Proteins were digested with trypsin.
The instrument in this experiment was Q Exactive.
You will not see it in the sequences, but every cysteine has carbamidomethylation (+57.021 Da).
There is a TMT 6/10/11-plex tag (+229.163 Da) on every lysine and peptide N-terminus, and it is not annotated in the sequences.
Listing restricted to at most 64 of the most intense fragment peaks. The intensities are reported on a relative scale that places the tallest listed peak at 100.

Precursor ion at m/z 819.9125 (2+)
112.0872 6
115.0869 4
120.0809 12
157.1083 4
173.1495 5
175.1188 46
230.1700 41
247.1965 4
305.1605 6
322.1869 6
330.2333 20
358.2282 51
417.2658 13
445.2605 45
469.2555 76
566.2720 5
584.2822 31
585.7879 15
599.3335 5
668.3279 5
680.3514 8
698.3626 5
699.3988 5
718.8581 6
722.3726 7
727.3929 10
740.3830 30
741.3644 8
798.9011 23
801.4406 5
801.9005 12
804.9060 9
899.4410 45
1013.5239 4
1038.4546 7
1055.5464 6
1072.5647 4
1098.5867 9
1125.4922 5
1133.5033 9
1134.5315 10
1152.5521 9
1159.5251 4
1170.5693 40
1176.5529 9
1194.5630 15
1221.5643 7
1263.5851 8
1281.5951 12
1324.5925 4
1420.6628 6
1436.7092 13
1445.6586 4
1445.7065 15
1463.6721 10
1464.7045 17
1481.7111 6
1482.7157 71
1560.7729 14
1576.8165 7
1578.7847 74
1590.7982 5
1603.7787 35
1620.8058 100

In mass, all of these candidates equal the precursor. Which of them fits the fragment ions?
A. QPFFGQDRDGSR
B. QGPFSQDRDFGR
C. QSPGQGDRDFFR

Choose C, QSPGQGDRDFFR.

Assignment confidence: 0.99
Peaks accounted for: 112.0872 = imm(R-NH3), 120.0809 = imm(F), 157.1083 = y1-H2O, 175.1188 = y1, 230.1700 = cleaved tag, 305.1605 = y2-NH3, 322.1869 = y2, 330.2333 = a1, 358.2282 = b1, 417.2658 = a2, 445.2605 = b2, 469.2555 = y3, 566.2720 = y4-H2O, 584.2822 = y4, 585.7879 = b9²⁺, 599.3335 = b4, 699.3988 = a5, 722.3726 = y5-H2O, 727.3929 = b5, 740.3830 = y5, 899.4410 = b7, 1055.5464 = b8, 1152.5521 = b9-H2O, 1170.5693 = b9, 1176.5529 = y10-H2O, 1194.5630 = y10, 1263.5851 = y11-H2O, 1281.5951 = y11, 1436.7092 = a11, 1464.7045 = b11